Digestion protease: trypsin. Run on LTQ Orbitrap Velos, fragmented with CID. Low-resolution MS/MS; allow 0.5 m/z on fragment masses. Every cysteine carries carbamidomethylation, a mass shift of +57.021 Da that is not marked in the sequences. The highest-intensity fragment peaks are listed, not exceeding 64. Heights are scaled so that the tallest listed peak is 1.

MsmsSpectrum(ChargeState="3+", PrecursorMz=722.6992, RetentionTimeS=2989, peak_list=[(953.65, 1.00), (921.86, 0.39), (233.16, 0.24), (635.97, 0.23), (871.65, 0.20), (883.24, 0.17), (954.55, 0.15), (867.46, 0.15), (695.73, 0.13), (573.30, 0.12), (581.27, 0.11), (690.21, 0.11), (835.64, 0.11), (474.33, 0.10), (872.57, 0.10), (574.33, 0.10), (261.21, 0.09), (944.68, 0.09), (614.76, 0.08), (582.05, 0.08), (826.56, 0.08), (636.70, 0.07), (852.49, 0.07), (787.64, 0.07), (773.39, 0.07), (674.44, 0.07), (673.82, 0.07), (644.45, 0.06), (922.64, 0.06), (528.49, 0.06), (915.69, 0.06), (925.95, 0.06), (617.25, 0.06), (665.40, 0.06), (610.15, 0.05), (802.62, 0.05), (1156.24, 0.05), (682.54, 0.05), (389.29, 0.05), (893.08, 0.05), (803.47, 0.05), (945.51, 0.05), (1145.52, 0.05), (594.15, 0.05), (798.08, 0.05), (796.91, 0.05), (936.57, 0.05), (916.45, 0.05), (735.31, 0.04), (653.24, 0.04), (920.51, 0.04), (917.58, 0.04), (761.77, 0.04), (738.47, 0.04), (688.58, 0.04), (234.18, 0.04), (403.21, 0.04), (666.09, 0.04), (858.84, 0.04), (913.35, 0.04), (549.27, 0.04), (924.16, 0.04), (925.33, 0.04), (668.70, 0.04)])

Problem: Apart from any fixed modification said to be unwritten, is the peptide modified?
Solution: Yes, as follows: oxidation on M12.

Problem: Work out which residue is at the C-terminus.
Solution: Lysine, i.e. K.

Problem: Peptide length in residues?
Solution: The peptide has 20 residues.

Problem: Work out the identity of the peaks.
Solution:
233.16 → a2
261.21 → b2
403.21 → y4
474.33 → y5
573.30 → y6
614.76 → b11-H2O^2
635.97 → y18^3
644.45 → y7
738.47 → y14^2
773.39 → y8
867.46 → y16^2
920.51 → y9
944.68 → y18-H2O^2
953.65 → y18^2

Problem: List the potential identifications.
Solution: FLGDEETVRKAM[Oxidation]EAVAAQGK, probability 99%

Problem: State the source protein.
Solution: Phosphoglycerate mutase (PGAM1, A0A8D0Z3F2), residues 232 to 251; number of other genes with the same peptide: 2.